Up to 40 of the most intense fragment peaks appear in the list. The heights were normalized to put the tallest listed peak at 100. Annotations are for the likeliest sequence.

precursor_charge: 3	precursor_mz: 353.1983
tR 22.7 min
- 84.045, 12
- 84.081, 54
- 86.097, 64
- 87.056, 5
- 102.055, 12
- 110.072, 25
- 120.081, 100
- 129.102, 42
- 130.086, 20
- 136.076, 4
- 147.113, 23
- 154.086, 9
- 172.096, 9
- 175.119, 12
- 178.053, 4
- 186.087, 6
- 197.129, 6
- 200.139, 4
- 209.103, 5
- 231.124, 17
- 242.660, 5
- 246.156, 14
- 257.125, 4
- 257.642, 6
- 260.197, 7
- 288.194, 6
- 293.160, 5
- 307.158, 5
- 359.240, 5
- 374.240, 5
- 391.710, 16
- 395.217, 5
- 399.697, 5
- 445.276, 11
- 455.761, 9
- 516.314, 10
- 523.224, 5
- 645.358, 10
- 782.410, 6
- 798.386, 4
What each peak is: immonium F at 120.081 | immonium L/I at 86.097 | immonium K-NH3 at 84.081 | y1-H2O at 129.102 | immonium H at 110.072 | y1 at 147.113 | y1-NH3 at 130.086 | y7^2 at 391.710 | immonium E at 102.055 | immonium E-H2O at 84.045 | y4 at 445.276 | y6 at 645.358 | y5 at 516.314 | y8^2 at 455.761 | y2 at 260.197 | int(AN) at 186.087 | y7 at 782.410 | y3 at 374.240 | b5^2 at 307.158 | b3-H2O at 395.217 | immonium N at 87.056 | b7^2 at 399.697 | b7 at 798.386 | int(AAN) at 257.125
Suggested sequence: FKHEAANIK - 99%
Modified residues: none
Formula: C48H76N14O13
Calculated monoisotopic mass: 1056.5716 Da
Bond coverage: 8 of 8
Protein's organism: Amycolatopsis mediterranei
Observed mass: 1056.573 Da

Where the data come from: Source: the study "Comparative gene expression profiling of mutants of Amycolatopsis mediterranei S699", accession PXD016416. Organism: Amycolatopsis mediterranei S699. Conditions of this sample: material: cells. Cleaved with trypsin. Source instrument: Q Exactive.